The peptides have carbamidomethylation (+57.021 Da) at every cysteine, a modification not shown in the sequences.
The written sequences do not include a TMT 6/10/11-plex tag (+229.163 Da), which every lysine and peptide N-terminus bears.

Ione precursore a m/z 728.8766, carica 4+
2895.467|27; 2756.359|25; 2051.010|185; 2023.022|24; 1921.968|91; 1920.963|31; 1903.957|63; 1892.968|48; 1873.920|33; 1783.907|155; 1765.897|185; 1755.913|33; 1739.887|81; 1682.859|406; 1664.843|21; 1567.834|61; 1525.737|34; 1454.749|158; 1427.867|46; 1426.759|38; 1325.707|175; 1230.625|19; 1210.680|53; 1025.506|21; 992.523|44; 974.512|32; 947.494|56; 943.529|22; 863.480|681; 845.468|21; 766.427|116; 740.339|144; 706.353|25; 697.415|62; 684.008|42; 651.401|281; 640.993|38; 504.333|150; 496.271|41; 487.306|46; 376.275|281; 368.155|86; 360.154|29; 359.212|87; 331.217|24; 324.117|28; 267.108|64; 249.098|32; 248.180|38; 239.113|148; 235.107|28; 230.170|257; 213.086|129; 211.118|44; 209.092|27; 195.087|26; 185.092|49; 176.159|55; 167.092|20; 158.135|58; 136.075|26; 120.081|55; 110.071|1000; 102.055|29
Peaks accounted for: 376.275: y1, 504.333: y2, 651.401: y3, 766.427: y4, 863.480: y5, 992.523: y6, 1230.625: y8, 359.212: b1, 496.271: b2, 740.339: b4, 1210.680: b6, 1325.707: b7, 1454.749: b8, 1567.834: b9, 1682.859: b10, 1783.907: b11, 1920.963: b12, 640.993: b12+++, 1025.506: b13++, 684.008: b13+++, 487.306: y2-NH3, 845.468: y5-H2O, 974.512: y6-H2O, 1664.843: b10-H2O, 1765.897: b11-H2O, 331.217: a1, 1426.759: a8, 1755.913: a11, 1892.968: a12, 185.092: internal PD-CO, 211.118: internal TH-CO, 213.086: internal PD, 239.113: internal TH, 249.098: internal HE-H2O, 267.108: internal HE, 360.154: internal PDF, 368.155: internal THE, 102.055: E immonium, 110.071: H immonium, 120.081: F immonium, 230.170: whole tag
Peptide call: EHEDIKDEIDTHEPDFQK (prob. 99%)
Mass error: -1.2 ppm
Matched intensity: 83%
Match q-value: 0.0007
Protein's organism: Nematostella vectensis
Observed mass: 2911.477 Da
Order not shown by the fragments: E3-D4, I5-K6

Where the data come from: Organism of origin: Nematostella vectensis. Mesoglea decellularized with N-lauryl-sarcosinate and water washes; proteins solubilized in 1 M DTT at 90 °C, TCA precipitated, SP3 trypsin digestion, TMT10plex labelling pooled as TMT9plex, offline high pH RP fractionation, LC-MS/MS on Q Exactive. Sample conditions: material: decellularized mesoglea (extracellular matrix). The enzyme used for digestion was trypsin. Data were collected on Q Exactive.